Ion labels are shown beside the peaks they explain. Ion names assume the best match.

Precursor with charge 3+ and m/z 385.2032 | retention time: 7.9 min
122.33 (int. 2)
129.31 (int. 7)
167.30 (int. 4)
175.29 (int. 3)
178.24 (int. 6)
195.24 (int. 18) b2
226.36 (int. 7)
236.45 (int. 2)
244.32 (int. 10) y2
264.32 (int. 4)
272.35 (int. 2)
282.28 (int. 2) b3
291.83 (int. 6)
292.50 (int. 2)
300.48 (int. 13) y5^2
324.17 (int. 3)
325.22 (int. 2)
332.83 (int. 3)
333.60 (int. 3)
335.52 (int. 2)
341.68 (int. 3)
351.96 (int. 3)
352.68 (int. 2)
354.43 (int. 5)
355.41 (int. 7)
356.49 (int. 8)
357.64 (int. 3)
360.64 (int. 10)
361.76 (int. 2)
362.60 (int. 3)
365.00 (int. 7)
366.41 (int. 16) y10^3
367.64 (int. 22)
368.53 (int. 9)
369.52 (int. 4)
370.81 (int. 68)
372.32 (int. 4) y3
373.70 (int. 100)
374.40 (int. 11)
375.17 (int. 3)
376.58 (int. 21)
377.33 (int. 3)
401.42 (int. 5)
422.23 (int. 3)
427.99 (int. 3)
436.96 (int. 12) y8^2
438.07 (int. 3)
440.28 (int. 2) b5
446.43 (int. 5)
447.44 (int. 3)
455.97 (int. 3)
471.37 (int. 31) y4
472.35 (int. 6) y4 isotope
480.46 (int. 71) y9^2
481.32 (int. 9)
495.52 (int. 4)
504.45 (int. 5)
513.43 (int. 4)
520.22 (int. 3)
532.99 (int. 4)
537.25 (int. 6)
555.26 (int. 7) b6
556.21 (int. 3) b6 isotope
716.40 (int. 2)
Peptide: GHSASDKVQPK (confident)
PTMs: none | Cleavages seen: 8 of 10 | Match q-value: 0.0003 | Source protein: Origin recognition complex subunit 2 (ORC2, Q13416) | Protein positions: 141-151 | Observed mass: 1152.588 Da | Residues whose order the peaks leave open: A4-S5, P10-K11

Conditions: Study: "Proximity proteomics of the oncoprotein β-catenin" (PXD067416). Source species: Homo sapiens. Conditions of this sample: strain: HEK293T; material: cells, streptavidin pull-down of biotinylated proteins; treatment: biotin; dose: 50 µM biotin; time: 18 h biotin labelling; medium: DMEM with 10% fetal bovine serum. Proteins were cut into peptides with trypsin. The instrument in this experiment was LTQ Orbitrap Velos; ions were fragmented by CID. Fragment tolerance: 0.5 m/z.